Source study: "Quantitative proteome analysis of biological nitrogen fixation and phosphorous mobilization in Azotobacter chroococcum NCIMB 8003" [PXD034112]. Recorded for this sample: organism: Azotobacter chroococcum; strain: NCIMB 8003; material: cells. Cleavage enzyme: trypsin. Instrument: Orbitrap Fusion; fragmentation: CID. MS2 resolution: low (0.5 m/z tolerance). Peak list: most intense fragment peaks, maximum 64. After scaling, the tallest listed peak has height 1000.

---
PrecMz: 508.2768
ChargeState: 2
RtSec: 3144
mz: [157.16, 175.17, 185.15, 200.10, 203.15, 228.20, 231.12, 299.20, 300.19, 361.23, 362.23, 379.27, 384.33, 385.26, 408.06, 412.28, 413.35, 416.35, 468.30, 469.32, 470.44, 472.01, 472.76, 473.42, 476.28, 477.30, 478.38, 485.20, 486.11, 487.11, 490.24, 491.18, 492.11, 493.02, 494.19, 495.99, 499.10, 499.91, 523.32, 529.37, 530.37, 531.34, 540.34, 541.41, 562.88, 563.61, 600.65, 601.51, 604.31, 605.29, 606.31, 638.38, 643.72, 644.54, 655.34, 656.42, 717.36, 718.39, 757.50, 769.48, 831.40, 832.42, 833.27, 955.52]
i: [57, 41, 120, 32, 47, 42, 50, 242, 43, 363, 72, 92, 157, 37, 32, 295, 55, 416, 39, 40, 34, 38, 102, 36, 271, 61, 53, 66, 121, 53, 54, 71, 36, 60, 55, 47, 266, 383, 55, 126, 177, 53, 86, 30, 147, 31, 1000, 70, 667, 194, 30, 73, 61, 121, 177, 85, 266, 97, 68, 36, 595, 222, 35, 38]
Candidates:
  ALNIQDWR, high, 99%
Mass error: +14.1 ppm
Intensity explained: 58%
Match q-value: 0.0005
Neutral mass: 1014.539 Da
Residues the ladder does not order: none
Peak identities: 175.17 is y1, 185.15 is b2, 299.20 is b3, 361.23 is y2, 362.23 is y2 13C, 384.33 is a4, 412.28 is b4, 413.35 is b4 13C, 416.35 is y6++, 472.76 is y7++, 476.28 is y3, 477.30 is y3 13C, 499.10 is prec-H2O++, 523.32 is b5-NH3, 540.34 is b5, 541.41 is b5 13C, 604.31 is y4, 605.29 is y4 13C, 638.38 is b6-NH3, 655.34 is b6, 656.42 is b6 13C, 717.36 is y5, 718.39 is y5 13C, 831.40 is y6, 832.42 is y6 13C